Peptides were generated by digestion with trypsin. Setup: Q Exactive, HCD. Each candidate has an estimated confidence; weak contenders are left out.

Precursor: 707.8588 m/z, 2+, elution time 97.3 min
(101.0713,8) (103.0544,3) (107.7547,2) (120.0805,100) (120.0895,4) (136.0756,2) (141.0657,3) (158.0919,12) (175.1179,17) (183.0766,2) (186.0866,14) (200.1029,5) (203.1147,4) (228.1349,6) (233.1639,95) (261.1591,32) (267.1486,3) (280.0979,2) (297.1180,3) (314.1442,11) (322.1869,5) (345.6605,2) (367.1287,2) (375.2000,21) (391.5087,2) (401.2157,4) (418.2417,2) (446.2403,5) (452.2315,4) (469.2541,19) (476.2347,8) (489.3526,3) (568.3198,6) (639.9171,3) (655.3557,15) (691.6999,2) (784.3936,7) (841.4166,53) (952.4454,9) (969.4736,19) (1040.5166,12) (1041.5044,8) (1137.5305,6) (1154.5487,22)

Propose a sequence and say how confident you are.
FINAQGESVFFR
Match probability: 99%
Competing matches: n/a

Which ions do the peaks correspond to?
ion	m/z
immonium F	120.0805
a2	233.1639
y7	841.4166
b2	261.1591
y10	1154.5487
b3	375.2000
y8	969.4736
y3	469.2541
y1	175.1179
y5	655.3557
internal NA	186.0866
y1-NH3	158.0919
y9	1040.5166
internal NAQ	314.1442
y8-NH3	952.4454
immonium Q	101.0713
y8-H2O++	476.2347
y6	784.3936
y10-NH3	1137.5305
internal IN	228.1349
y4	568.3198
b4	446.2403
y2	322.1869
internal AQ	200.1029
y3-NH3	452.2315
a4	418.2417

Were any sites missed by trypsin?
Zero missed sites.